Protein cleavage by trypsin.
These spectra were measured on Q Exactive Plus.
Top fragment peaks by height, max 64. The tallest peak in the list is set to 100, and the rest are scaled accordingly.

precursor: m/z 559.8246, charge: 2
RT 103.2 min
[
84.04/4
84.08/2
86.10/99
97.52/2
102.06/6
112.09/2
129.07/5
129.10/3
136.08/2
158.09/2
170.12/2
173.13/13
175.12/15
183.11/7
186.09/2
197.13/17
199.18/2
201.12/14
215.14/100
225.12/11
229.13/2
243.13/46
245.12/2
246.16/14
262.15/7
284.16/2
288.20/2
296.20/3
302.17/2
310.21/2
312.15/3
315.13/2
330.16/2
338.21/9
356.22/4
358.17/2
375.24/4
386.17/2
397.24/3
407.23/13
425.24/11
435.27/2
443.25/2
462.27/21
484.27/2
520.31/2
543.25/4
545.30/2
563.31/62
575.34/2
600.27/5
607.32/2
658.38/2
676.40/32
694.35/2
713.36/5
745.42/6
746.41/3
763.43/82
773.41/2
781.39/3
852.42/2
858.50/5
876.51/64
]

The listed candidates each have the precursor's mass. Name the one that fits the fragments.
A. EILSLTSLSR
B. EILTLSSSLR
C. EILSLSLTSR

Best fit: A
Matches (b and y ions) = 11 for A, 8 for B and 9 for C.

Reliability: high
Ions assigned:
mz,ion
84.04,E-H2O immonium
86.10,L/I immonium
102.06,a1
112.09,R-NH3 immonium
158.09,y1-NH3
173.13,LS-CO internal
175.12,y1
183.11,LS-H2O internal
201.12,LS internal
215.14,a2
225.12,b2-H2O
243.13,b2
245.12,y2-NH3
262.15,y2
284.16,SLT-H2O internal
302.17,SLT internal
338.21,b3-H2O
356.22,b3
375.24,y3
425.24,b4-H2O
443.25,b4
462.27,y4
545.30,y5-H2O
563.31,y5
658.38,y6-H2O
676.40,y6
745.42,y7-H2O
763.43,y7
858.50,y8-H2O
876.51,y8
Probably co-isolated: RPSSGDLLASSGDFLR [z=3] - y2 288.20, y3 435.27, b6 600.27, y5 607.32, y6 694.35, b7 713.36, y7 781.39, y8 852.42